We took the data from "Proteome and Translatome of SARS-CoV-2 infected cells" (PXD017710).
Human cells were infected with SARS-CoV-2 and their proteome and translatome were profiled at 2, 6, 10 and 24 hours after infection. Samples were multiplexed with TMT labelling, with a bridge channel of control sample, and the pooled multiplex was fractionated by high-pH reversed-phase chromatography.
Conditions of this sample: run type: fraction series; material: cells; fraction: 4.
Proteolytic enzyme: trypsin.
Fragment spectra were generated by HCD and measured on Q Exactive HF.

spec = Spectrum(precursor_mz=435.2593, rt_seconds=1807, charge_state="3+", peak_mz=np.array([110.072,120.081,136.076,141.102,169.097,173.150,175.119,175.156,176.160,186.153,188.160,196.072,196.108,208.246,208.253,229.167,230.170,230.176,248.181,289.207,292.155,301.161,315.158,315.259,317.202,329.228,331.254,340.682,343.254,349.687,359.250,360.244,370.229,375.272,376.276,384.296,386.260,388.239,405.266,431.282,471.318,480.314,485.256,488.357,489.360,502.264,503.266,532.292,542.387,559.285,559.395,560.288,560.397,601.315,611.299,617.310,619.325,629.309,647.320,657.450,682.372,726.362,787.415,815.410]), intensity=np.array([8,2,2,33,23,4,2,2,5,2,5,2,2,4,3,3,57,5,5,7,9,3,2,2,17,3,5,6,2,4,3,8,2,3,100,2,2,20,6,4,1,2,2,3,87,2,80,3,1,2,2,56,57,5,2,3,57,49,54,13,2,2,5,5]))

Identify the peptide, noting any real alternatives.
(tmt)-SADGSPALK(tmt)
Assignment confidence: 0.99

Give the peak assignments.
141.102	int PA-CO
169.097	int PA
230.170	cleaved tag
289.207	a1
317.202	b1
329.228	y4++
359.250	y1-NH3
360.244	a2
370.229	b2-H2O
376.276	y1
388.239	b2
485.256	b3-H2O
489.360	y2
503.266	b3
532.292	a4
542.387	y3-H2O
560.288	b4
560.397	y3
619.325	a5
629.309	b5-H2O
647.320	b5
657.450	y4
726.362	b6-H2O
787.415	a7
815.410	b7

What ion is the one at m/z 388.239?
The peak at m/z 388.239 belongs to b2, i.e. the first 2 residues (SA), charge 1+.